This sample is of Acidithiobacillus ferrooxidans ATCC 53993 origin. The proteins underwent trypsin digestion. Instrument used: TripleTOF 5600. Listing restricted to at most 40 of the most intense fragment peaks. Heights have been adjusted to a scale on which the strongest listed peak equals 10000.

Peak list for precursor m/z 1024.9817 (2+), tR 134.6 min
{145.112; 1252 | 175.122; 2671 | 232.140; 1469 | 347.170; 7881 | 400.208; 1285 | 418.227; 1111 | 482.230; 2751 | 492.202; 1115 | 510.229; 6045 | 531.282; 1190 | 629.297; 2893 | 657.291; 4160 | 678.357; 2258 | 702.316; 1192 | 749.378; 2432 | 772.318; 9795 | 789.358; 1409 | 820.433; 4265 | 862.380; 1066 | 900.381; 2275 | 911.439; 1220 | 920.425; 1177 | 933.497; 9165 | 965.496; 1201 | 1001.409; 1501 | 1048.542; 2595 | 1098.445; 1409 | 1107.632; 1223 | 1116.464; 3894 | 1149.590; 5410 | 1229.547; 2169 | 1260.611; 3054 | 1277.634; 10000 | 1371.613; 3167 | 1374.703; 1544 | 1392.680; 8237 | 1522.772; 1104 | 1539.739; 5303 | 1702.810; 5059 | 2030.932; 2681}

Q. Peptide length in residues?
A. It contains 16 residues.

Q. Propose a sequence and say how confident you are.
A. (itraq4)-SDYFDQTDLAAFIQDR
Certainty: 99%

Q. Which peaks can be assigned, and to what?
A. y1 (175.122); b1 (232.140); b2 (347.170); a3 (482.230); b3 (510.229); y4 (531.282); b4 (657.291); y5 (678.357); b5 (772.318); y7 (820.433); b6 (900.381); y9 (1048.542); b8-H2O (1098.445); b8 (1116.464); y10 (1149.590); b9 (1229.547); y11-NH3 (1260.611); y11 (1277.634); b11 (1371.613); y12 (1392.680); y13 (1539.739); y14 (1702.810)

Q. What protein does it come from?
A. TonB-dependent receptor (DN052_15595, A0A2W1K046), residues 443 to 458 (other genes whose proteins hold it: 1).

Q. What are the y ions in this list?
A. y1, y4, y5, y7, y9, y10, y11, y12, y13 and y14.

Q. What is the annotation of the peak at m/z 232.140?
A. It is b1 at m/z 232.140: the first residue (S), charge 1+.

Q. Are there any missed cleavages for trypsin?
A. Missed sites: 0.